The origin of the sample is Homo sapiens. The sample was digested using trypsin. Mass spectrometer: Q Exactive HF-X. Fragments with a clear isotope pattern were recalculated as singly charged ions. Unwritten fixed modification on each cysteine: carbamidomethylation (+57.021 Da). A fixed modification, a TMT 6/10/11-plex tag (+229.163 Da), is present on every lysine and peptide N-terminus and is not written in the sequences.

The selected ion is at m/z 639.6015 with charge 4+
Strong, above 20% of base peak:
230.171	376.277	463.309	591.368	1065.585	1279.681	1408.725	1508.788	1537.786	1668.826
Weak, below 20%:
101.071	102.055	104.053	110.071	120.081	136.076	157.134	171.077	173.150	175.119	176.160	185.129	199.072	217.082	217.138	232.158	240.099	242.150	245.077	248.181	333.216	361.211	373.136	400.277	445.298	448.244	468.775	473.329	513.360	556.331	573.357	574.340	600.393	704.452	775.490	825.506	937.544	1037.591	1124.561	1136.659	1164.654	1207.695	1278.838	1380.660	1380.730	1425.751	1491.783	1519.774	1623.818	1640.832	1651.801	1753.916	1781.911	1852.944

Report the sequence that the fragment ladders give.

The neutral mass calculated from the precursor m/z 639.6015 and charge 4+ is 2554.377 Da.

y series | from C-terminus | start H2O + H+ (19.018):
y1 376.277: +357.259 = K(+229.16)
y2 463.309: +87.032 = S
y3 591.368: +128.059 = Q
y4 704.452: +113.084 = L/I
y5 775.490: +71.038 = A
Whole peptide (MH+) minus the last y ion: 1779.89 = residues left unassigned

b fragments, read from the N-terminus, starting with one proton (1.007):
b1 361.211: +360.204 = M with the terminal +229.16
b2 448.244: +87.033 = S
b ion 1065.585: +617.341 = residues left unassigned
b ion 1164.654: +99.069 = V
b ion 1279.681: +115.027 = D
b ion 1408.725: +129.044 = E

From b 1408.725, y 775.490 and the neutral mass: 372.18 = possibly W + W

Reading, N- to C-terminus: MS[617.341]VDE[372.18]ALQSK (unresolved stretches are given as masses). Each L may be isoleucine.

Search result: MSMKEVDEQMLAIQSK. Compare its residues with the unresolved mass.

The gap of 617.341 is MK[TMT6plex]E, calculated 617.341.
The gap of 372.18 is QML, calculated 372.183.
Calculated mass 2554.378 Da; observed 2554.377 Da.

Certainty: very strong
Annotation:
ion	m/z
y1 +K	376.28
y2 +S	463.31
y2++	232.16
y3 +Q	591.37
y4 +I	704.45
y5 +A	775.49
y8++ +QML	574.34
b1 +M	361.21
b2 +S	448.24
b4++ +MK	468.78
b5 +E	1065.59
b6 +V	1164.65
b7 +D	1279.68
b8 +E	1408.73
y2-H2O	445.30
y3-H2O	573.36
a1	333.22
a5	1037.59
a6	1136.66
a8	1380.73
int. LA-CO	157.13
int. LA	185.13
int. DE-CO	217.08
int. IQ	242.15
int. DE	245.08
int. DEQ	373.14
Imm-Q	101.07
Imm-E	102.06
Imm-M	104.05
cleaved tag	230.17